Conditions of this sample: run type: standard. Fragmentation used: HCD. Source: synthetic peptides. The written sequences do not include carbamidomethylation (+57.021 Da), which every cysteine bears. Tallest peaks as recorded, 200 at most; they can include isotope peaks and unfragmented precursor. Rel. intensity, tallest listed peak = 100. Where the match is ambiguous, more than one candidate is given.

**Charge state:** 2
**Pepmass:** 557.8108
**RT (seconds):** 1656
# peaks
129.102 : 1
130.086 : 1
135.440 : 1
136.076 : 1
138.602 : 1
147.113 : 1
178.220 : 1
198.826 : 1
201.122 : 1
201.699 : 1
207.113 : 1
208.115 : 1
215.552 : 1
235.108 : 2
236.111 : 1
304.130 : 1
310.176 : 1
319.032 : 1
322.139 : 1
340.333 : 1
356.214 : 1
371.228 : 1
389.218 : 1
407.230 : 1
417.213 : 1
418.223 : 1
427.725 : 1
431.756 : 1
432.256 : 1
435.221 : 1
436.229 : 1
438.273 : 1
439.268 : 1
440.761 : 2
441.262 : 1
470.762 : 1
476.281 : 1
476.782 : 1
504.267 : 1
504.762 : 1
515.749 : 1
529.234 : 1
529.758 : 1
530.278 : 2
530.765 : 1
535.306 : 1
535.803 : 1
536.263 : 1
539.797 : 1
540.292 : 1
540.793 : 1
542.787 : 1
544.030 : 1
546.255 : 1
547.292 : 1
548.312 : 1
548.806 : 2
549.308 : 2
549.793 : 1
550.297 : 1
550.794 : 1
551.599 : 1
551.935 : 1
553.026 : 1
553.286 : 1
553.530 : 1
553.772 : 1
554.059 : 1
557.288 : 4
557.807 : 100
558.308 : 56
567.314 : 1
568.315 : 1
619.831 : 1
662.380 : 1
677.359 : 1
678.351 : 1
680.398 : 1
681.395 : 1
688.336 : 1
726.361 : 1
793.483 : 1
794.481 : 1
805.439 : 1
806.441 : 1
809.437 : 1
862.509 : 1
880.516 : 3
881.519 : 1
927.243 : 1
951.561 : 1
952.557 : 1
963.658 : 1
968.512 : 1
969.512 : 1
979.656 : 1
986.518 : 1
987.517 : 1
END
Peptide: YASLIEKYK
P(correct): 99%
Next best: none found
PTMs: none
Chemical formula: C53H83N11O15
Calculated monoisotopic mass: 1113.6070 Da
Intensity explained: 12%
Bonds covered: 8 of 8
Residues whose order the peaks leave open: none
Peak labels:
- 129.102: y1-H2O
- 130.086: y1-NH3
- 136.076: Imm-Y
- 147.113: y1
- 201.122: int SL
- 207.113: a2
- 208.115: a2+i
- 235.108: b2
- 236.111: b2+i
- 304.130: b3-H2O
- 310.176: y2
- 322.139: b3
- 371.228: int IEK
- 407.230: a4
- 417.213: b4-H2O
- 431.756: y7-H2O(2+)
- 432.256: y7-H2O(2+)+i
- 435.221: b4
- 438.273: y3
- 440.761: y7(2+)
- 441.262: y7(2+)+i
- 476.281: y8(2+)
- 476.782: y8(2+)+i
- 548.312: b5
- 548.806: p-H2O(2+)
- 549.308: p-H2O(2+)+i
- 567.314: y4
- 568.315: y4+i
- 662.380: y5-H2O
- 677.359: b6
- 680.398: y5
- 681.395: y5+i
- 793.483: y6
- 794.481: y6+i
- 805.439: b7
- 806.441: b7+i
- 862.509: y7-H2O
- 880.516: y7
- 881.519: y7+i
- 951.561: y8
- 952.557: y8+i
- 968.512: b8
- 969.512: b8+i